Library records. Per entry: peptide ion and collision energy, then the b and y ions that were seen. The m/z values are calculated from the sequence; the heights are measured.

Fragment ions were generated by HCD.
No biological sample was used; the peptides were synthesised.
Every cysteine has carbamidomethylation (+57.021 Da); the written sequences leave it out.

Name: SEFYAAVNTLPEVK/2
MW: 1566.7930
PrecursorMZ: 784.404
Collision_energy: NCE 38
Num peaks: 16
147.113 8 y1
217.082 80 b2
246.181 35 y2
364.150 29 b3
375.224 4 y3
472.277 100 y4
527.214 2 b4
585.361 7 y5
598.251 2 b5
669.288 1 b6
686.408 4 y6
800.451 7 y7
899.520 5 y8
970.557 6 y9
1041.594 6 y10
1204.657 2 y11

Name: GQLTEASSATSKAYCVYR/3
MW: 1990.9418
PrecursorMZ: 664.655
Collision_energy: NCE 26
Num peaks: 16
175.119 4 y1
186.087 51 b2
299.171 13 b3
400.219 6 b4
574.282 2 y9 2+
597.281 6 y4
609.800 2 y10 2+
653.316 15 y11 2+
696.832 19 y12 2+
732.351 31 y13 2+
760.345 5 y5
796.872 40 y14 2+
831.382 5 y6
847.396 100 y15 2+
903.938 84 y16 2+
946.448 5 b10

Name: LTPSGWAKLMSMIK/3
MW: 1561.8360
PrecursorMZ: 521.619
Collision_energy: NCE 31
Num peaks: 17
147.113 10 y1
215.139 24 b2
260.197 5 y2
361.701 2 y6 2+
461.267 2 y8 2+
478.269 5 y4
582.817 8 y10 2+
609.310 8 y5
626.333 24 y11 2+
674.859 100 y12 2+
722.394 9 y6
725.383 7 y13 2+
850.489 5 y7
921.526 6 y8
1107.605 1 y9
1164.627 3 y10
1251.659 2 y11

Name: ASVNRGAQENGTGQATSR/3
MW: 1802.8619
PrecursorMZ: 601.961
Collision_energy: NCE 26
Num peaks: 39
159.076 14 b2
175.119 3 y1
262.151 9 y2
281.651 4 y5 2+
310.162 4 y6 2+
328.677 1 b7 2+
360.685 8 y7 2+
363.199 19 y3
389.196 4 y8 2+
392.707 15 b8 2+
434.236 41 y4
446.218 7 y9 2+
457.228 22 b9 2+
510.739 4 y10 2+
514.249 18 b10 2+
528.289 9 b5
542.760 22 b11 2+
562.294 22 y5
574.768 4 y11 2+
593.284 14 b12 2+
619.316 100 y6
621.795 7 b13 2+
656.347 26 b7
685.824 5 b14 2+
716.848 4 y14 2+
720.363 28 y7
773.869 26 y15 2+
777.385 46 y8
784.406 27 b8
815.382 11 b17 2+
823.404 23 y16 2+
866.920 8 y17 2+
891.428 26 y9
913.449 19 b9
1020.470 11 y10
1027.492 8 b10
1084.513 5 b11
1185.561 3 b12
1242.582 1 b13

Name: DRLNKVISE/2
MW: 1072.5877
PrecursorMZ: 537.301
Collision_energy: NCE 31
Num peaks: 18
148.060 25 y1
235.092 100 y2
272.135 3 b2
314.182 3 b5 2+
348.177 20 y3
363.716 39 b6 2+
385.219 3 b3
420.259 74 b7 2+
447.245 2 y4
463.775 19 b8 2+
479.788 37 y8 2+
499.262 11 b4
575.340 2 y5
627.357 38 b5
726.426 63 b6
802.467 2 y7
839.510 49 b7
926.542 2 b8